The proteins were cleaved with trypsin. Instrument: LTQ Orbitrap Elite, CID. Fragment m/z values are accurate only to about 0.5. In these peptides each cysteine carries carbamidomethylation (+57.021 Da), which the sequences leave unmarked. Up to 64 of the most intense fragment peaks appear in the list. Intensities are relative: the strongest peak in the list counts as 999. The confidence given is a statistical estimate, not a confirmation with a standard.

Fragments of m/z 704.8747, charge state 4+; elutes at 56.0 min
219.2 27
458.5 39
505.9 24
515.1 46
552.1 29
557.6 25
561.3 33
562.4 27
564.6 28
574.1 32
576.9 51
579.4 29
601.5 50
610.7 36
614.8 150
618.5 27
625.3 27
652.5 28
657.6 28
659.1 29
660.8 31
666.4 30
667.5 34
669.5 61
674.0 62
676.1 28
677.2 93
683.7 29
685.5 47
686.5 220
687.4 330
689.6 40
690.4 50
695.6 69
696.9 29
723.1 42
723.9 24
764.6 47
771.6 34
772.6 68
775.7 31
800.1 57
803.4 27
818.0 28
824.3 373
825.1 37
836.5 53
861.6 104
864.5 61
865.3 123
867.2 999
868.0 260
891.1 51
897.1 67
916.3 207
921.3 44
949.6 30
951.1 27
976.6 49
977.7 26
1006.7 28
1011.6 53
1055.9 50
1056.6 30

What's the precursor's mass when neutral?
2815.470 Da = 4 × (m/z − 1.00728).

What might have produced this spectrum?
AFEFRLPDIGEGIHEGEIVKWFVK
Confidence in the match: 99%

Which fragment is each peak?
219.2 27 b2
458.5 39 ?
505.9 24 ?
515.1 46 ?
552.1 29 ?
557.6 25 ?
561.3 33 ?
562.4 27 ?
564.6 28 ?
574.1 32 ?
576.9 51 ?
579.4 29 y4
601.5 50 ?
610.7 36 ?
614.8 150 y16^3
618.5 27 ?
625.3 27 ?
652.5 28 ?
657.6 28 ?
659.1 29 ?
660.8 31 ?
666.4 30 ?
667.5 34 ?
669.5 61 ?
674.0 62 ?
676.1 28 ?
677.2 93 ?
683.7 29 ?
685.5 47 ?
686.5 220 y11^2
687.4 330 ?
689.6 40 ?
690.4 50 ?
695.6 69 ?
696.9 29 ?
723.1 42 ?
723.9 24 ?
764.6 47 ?
771.6 34 y13^2
772.6 68 ?
775.7 31 ?
800.1 57 ?
803.4 27 ?
818.0 28 ?
824.3 373 ?
825.1 37 ?
836.5 53 ?
861.6 104 b7
864.5 61 y15^2
865.3 123 ?
867.2 999 y22^3
868.0 260 ?
891.1 51 ?
897.1 67 ?
916.3 207 y23^3
921.3 44 ?
949.6 30 b17^2
951.1 27 ?
976.6 49 b8
977.7 26 b8 isotope
1006.7 28 ?
1011.6 53 ?
1055.9 50 ?
1056.6 30 ?

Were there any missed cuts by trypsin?
Cleavage was missed after R5 and K20, for a total of 2.

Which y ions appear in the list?
y4, y11, y13, y15, y16, y22 and y23.

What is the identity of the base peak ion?
It is y22^3 at m/z 867.2: the last 22 residues (EFRLPDIGEGIHEGEIVKWFVK), charge 3+.